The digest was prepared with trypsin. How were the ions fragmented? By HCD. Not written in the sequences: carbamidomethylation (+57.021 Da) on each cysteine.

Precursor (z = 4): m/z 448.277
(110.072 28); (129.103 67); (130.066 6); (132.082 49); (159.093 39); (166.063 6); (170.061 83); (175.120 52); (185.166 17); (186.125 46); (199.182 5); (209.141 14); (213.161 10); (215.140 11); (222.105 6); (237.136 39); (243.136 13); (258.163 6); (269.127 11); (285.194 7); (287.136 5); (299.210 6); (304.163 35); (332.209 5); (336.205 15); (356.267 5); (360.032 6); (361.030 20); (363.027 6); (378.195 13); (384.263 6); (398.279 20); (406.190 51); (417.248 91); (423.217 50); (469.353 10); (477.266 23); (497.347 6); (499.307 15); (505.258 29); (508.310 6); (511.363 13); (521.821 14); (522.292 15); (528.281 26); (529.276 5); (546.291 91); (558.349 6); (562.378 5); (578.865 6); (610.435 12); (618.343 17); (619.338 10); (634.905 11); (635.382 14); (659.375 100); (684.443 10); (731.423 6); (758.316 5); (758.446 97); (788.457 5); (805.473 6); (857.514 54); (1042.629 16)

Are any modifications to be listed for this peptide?
The answer is no.

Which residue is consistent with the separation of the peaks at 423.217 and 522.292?
The interval measures 99.075 and matches valine (V), residue mass 99.068.

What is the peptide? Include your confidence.
1) WVHVLIGKVVLELER, 99%

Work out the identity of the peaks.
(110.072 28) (Imm-H); (129.103 67) (n/a); (130.066 6) (n/a); (132.082 49) (n/a); (159.093 39) (Imm-W); (166.063 6) (n/a); (170.061 83) (n/a); (175.120 52) (y1); (185.166 17) (int VL-CO); (186.125 46) (int GK); (199.182 5) (n/a); (209.141 14) (int VH-CO); (213.161 10) (int VL); (215.140 11) (int LE-CO); (222.105 6) (n/a); (237.136 39) (int VH); (243.136 13) (int LE); (258.163 6) (a2); (269.127 11) (n/a); (285.194 7) (int GKV); (287.136 5) (y2-NH3); (299.210 6) (int IGK); (304.163 35) (y2); (332.209 5) (n/a); (336.205 15) (int VHV); (356.267 5) (n/a); (360.032 6) (n/a); (361.030 20) (n/a); (363.027 6) (n/a); (378.195 13) (n/a); (384.263 6) (int GKVV); (398.279 20) (int IGKV); (406.190 51) (n/a); (417.248 91) (y3); (423.217 50) (b3); (469.353 10) (n/a); (477.266 23) (n/a); (497.347 6) (n/a); (499.307 15) (n/a); (505.258 29) (n/a); (508.310 6) (b9-NH3^2); (511.363 13) (n/a); (521.821 14) (y9^2); (522.292 15) (b4); (528.281 26) (y4-H2O); (529.276 5) (n/a); (546.291 91) (y4); (558.349 6) (n/a); (562.378 5) (n/a); (578.865 6) (n/a); (610.435 12) (n/a); (618.343 17) (n/a); (619.338 10) (n/a); (634.905 11) (y11^2); (635.382 14) (n/a); (659.375 100) (y5); (684.443 10) (y12^2); (731.423 6) (n/a); (758.316 5) (n/a); (758.446 97) (y6); (788.457 5) (n/a); (805.473 6) (b7); (857.514 54) (y7); (1042.629 16) (y9)